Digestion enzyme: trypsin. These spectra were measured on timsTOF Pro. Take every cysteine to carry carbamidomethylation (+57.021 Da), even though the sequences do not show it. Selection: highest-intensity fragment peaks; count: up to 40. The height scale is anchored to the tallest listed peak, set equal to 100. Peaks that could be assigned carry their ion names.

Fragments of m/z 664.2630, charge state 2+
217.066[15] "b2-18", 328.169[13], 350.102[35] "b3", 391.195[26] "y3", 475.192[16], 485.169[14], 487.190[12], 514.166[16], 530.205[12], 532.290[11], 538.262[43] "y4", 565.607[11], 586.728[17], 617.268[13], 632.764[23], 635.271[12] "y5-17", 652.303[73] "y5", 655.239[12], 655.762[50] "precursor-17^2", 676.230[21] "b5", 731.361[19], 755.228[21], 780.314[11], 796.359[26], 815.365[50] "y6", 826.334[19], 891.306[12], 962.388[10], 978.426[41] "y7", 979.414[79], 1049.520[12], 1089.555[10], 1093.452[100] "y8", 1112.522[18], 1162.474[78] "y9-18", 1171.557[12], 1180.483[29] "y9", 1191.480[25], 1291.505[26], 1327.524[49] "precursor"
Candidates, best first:
- M[+15.9949]SDYYNFSER (99%)
Calculated monoisotopic mass: 1326.5187 Da | Error: -5.4 ppm | Bonds covered: 7 of 9 | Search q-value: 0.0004 | Residues whose order the peaks leave open: S8-R10